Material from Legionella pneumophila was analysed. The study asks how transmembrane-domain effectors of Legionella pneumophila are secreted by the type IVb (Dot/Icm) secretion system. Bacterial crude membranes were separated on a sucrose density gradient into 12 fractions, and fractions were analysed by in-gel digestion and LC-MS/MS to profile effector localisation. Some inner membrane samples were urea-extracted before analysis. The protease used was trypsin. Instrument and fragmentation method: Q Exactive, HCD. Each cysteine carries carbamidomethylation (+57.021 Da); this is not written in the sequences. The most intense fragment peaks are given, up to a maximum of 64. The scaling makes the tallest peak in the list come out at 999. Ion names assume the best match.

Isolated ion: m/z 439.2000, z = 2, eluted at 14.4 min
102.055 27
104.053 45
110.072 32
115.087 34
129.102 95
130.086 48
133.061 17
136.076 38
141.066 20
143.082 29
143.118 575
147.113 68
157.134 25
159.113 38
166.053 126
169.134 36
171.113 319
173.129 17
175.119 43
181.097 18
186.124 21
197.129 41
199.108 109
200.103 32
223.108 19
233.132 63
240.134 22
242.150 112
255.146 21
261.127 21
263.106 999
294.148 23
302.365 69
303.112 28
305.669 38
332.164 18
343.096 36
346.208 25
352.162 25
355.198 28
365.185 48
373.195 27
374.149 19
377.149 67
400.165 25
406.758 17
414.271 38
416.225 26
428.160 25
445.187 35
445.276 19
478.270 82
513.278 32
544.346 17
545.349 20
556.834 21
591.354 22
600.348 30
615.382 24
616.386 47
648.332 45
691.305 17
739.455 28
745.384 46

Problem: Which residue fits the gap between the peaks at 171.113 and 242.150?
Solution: Here the gap is 71.037, a match for alanine (A) with its residue mass of 71.037.

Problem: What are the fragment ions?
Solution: y1 166.053, y2 263.106, y3 377.149, b2 171.113, b3 242.150, y1-CH4SO 102.055, y2-CH4SO 199.108, a2 143.118, internal AA-CO 115.087, internal AA 143.082, internal AAG 200.103, internal GMN 303.112, internal AGMN 374.149, internal GMNP 400.165, Imm-M 104.053

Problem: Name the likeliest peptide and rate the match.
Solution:
- AVAAGMNPM[Oxidation] (almost certain)

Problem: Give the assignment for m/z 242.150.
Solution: The peak at m/z 242.150 is the ion b3, which here means the first 3 residues (AVA), charge 1+.

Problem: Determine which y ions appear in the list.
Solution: y1, y2 and y3.

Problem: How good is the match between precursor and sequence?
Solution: The theoretical value, m/z 439.1990, yields a relative error of +2.4 ppm.

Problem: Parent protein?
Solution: Chaperonin GroEL (groEL, P69050), residues 105 to 113 (shared; other genes: 2).